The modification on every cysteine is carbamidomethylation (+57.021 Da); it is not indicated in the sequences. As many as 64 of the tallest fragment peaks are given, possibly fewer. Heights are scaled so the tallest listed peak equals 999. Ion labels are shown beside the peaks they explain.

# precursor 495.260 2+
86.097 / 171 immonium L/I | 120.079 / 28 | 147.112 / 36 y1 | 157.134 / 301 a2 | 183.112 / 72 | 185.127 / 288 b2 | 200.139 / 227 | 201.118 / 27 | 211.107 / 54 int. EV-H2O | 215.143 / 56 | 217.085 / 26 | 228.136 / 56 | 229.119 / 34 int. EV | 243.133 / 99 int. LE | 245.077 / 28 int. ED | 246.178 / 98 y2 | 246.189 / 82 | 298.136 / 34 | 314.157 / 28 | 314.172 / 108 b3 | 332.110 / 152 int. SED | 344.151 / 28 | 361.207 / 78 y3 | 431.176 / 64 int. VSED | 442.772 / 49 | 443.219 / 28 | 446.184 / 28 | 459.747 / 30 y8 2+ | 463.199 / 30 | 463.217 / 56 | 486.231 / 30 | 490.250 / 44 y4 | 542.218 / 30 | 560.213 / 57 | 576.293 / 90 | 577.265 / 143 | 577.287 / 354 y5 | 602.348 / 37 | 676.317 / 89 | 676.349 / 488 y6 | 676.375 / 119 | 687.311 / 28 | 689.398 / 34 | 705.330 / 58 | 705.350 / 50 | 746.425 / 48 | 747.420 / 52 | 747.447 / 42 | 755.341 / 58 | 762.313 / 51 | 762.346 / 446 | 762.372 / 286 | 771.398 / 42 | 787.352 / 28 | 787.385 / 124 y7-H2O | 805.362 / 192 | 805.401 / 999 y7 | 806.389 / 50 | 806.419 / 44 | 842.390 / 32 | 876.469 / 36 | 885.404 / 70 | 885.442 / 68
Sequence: ALEVSEDVK
Estimated probability: 99%
Could also be: none
Modified residues: none | Elemental formula: C42H72N10O17 | Share of listed intensity explained: 53% | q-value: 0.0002 | From protein: Melanoma-associated antigen D2 (MAGED2, Q9UNF1) | Taxon: Homo sapiens | Observed mass: 988.505 Da | Residues whose order the peaks leave open: none

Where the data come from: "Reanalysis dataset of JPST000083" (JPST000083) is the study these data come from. The sample analysed here came from Homo sapiens. Conditions of this sample: strain: 414C2 induced pluripotent stem cell line; material: cells. Proteins were subjected to digestion with trypsin. Acquired on TripleTOF 5600.